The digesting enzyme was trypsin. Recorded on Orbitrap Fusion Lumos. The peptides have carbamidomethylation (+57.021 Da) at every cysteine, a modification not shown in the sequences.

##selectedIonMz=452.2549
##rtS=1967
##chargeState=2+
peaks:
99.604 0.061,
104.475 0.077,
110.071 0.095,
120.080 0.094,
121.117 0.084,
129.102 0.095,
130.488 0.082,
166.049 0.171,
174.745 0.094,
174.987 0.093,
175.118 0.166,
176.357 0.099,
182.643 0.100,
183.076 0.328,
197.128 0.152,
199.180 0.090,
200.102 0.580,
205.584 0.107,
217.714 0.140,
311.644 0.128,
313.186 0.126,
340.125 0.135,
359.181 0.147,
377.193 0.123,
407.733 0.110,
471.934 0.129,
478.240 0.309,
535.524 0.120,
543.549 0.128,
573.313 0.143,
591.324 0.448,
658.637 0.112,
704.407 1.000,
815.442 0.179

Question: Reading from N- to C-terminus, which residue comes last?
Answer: R, that is, arginine.

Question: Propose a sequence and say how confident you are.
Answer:
  AQLLTW[Oxidation]R: highly likely

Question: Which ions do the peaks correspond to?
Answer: 175.12 (y1) | 377.19 (y2) | 478.24 (y3) | 591.32 (y4) | 704.41 (y5) | 200.10 (b2) | 313.19 (b3) | 359.18 (y2-H2O) | 573.31 (y4-H2O) | 815.44 (y6-NH3) | 407.73 (y6-H2O^2) | 183.08 (b2-NH3)